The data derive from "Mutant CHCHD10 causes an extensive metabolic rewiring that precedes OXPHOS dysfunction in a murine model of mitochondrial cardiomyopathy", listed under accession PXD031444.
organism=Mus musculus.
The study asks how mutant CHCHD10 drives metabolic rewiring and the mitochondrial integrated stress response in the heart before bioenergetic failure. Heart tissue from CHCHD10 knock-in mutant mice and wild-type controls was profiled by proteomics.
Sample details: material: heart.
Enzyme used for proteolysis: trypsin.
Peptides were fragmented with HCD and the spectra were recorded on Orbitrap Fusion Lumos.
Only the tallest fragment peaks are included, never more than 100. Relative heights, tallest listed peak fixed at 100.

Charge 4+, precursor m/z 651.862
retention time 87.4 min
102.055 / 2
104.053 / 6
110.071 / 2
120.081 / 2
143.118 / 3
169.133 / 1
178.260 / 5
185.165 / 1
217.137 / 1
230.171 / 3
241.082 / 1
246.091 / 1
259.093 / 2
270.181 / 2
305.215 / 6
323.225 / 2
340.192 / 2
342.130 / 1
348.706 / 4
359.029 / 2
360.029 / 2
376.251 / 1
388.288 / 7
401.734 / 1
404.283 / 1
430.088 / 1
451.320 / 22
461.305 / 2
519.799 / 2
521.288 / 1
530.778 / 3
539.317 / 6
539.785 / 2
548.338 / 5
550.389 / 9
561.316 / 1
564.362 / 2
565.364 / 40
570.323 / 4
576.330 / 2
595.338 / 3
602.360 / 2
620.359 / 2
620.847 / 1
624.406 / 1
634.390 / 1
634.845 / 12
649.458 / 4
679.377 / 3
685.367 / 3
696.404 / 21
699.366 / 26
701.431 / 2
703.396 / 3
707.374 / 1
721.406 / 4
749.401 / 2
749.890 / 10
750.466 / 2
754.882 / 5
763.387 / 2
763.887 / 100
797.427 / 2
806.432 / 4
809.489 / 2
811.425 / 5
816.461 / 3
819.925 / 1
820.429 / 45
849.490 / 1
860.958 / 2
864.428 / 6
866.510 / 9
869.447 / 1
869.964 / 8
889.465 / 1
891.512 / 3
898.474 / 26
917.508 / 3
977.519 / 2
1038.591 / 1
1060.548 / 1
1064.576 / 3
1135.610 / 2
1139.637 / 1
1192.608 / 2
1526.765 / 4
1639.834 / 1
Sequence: (+304.21)-FRSETITEEELVGLMNK(+304.21) (prob. 98%)
Elemental formula: C102[13C]14H192N24[15N]4O36S
Bonds covered: 11 of 16
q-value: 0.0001
Measured neutral mass: 2603.419 Da
Interpreted peaks: 763.887 is b(10)++ | 820.429 is b(11)++ | 565.364 is y(2) | 898.474 is b(13)++ | 699.366 is b(9)++ | 451.320 is y(1) | 696.404 is y(3) | 634.845 is b(8)++ | 866.510 is y(5) | 869.964 is b(12)++ | 305.215 is intact tag | 104.053 is imm. M | 548.338 is y(2)-NH3 | 811.425 is b(11)-H2O++ | 754.882 is b(10)-H2O++ | 570.323 is b(7)++ | 348.706 is y(3)++ | 1526.765 is b(10) | 679.377 is y(3)-NH3 | 519.799 is b(6)++ | 102.055 is imm. E | 120.081 is imm. F | 809.489 is y(4) | 259.093 is int(EE) | 340.192 is y(3)-NH3++ | 270.181 is int(LVG) | 860.958 is b(12)-H2O++ | 849.490 is y(5)-NH3 | 1038.591 is b(6) | 561.316 is b(7)-H2O++ | 246.091 is int(MN) | 1139.637 is b(7) | 241.082 is int(EE-H2O) | 889.465 is b(13)-H2O++
Further peaks fit a co-eluting peptide: (+304.21)-VSETVAFTDVNSILR, charge 3, m/z 652.37; its peaks: 602.360 is y(5) | 620.359 is b(3) | 701.431 is y(6) | 721.406 is b(4) | 816.461 is y(7) | 891.512 is b(6) | 917.508 is y(8) | 1064.576 is y(9) | 1135.610 is y(10)